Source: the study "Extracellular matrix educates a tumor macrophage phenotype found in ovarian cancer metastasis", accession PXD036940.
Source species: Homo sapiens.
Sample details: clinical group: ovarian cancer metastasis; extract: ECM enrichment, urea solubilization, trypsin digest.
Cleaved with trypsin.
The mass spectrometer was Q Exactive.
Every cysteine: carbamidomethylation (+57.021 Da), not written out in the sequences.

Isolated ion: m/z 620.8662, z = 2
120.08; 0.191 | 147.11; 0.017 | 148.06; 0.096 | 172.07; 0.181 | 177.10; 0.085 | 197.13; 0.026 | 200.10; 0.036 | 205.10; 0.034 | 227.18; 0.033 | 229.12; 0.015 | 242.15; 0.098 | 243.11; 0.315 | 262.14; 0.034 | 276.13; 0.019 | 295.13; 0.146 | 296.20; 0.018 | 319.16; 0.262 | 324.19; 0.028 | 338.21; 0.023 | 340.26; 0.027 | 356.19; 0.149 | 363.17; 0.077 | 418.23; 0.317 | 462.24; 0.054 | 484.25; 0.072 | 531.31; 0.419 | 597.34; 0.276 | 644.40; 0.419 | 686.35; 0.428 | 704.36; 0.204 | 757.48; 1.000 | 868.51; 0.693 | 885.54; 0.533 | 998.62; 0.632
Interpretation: [Carbamyl]-AGALQLLLVGDK 85%
Modifications: carbamylation on the N-terminus; Formula: C55H97N15O17; Cleavages seen: 10 of 11; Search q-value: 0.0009; Organism: Homo sapiens; Precursor neutral mass: 1239.718 Da; Order not shown by the fragments: A1-G2
Assignments:
120.08; 0.191 [unknown] | 147.11; 0.017 [y(1)] | 148.06; 0.096 [unknown] | 172.07; 0.181 [b(2)] | 177.10; 0.085 [unknown] | 197.13; 0.026 [unknown] | 200.10; 0.036 [unknown] | 205.10; 0.034 [unknown] | 227.18; 0.033 [int LL] | 229.12; 0.015 [unknown] | 242.15; 0.098 [int LQ] | 243.11; 0.315 [b(3)] | 262.14; 0.034 [y(2)] | 276.13; 0.019 [unknown] | 295.13; 0.146 [unknown] | 296.20; 0.018 [unknown] | 319.16; 0.262 [y(3)] | 324.19; 0.028 [unknown] | 338.21; 0.023 [unknown] | 340.26; 0.027 [int LLL] | 356.19; 0.149 [b(4)] | 363.17; 0.077 [unknown] | 418.23; 0.317 [y(4)] | 462.24; 0.054 [unknown] | 484.25; 0.072 [b(5)] | 531.31; 0.419 [y(5)] | 597.34; 0.276 [b(6)] | 644.40; 0.419 [y(6)] | 686.35; 0.428 [unknown] | 704.36; 0.204 [unknown] | 757.48; 1.000 [y(7)] | 868.51; 0.693 [y(8)-NH3] | 885.54; 0.533 [y(8)] | 998.62; 0.632 [y(9)]